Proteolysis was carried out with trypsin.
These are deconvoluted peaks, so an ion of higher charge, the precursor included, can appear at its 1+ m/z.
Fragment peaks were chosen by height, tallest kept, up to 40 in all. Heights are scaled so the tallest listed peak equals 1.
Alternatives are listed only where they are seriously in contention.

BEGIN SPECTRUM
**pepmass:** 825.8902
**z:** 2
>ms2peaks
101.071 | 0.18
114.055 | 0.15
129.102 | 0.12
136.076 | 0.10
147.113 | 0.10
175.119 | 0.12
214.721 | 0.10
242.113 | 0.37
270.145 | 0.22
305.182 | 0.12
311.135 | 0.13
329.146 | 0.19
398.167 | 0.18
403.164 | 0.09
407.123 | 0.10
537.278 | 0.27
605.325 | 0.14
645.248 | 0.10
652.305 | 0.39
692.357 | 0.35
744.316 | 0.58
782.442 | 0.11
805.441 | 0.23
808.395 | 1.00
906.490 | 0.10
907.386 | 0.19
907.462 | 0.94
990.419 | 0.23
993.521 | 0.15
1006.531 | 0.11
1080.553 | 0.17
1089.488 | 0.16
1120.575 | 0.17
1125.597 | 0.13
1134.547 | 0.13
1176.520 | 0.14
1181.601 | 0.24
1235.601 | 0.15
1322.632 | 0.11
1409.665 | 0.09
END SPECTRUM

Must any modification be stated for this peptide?
Yes, this peptide carries acetylation on the N-terminus.

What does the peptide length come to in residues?
Length: 15 residues.

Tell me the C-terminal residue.
Arginine [R].

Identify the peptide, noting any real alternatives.
(ac)-AQSSDNVVGVDNTFR
Match probability: 99%
Other possibilities: none

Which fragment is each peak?
imm. Q = 101.071, b1 = 114.055, y1 = 175.119, b2 = 242.113, b3-18 = 311.135, b3 = 329.146, b4-18 = 398.167, y4 = 537.278, b6 = 645.248, y5 = 652.305, b7 = 744.316, y7 = 808.395, y8 = 907.462, y9 = 1006.531, y10 = 1120.575, y11 = 1235.601, y12 = 1322.632, y13 = 1409.665

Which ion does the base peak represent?
That peak, m/z 808.395, is y7: the last 7 residues (GVDNTFR), charge 1+.

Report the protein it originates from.
Zinc finger matrin-type protein 2-like (LOC104245596, A0A1U7Y5X2, Nicotiana sylvestris), residues 2 to 16; the same sequence is also encoded elsewhere (other genes: 2).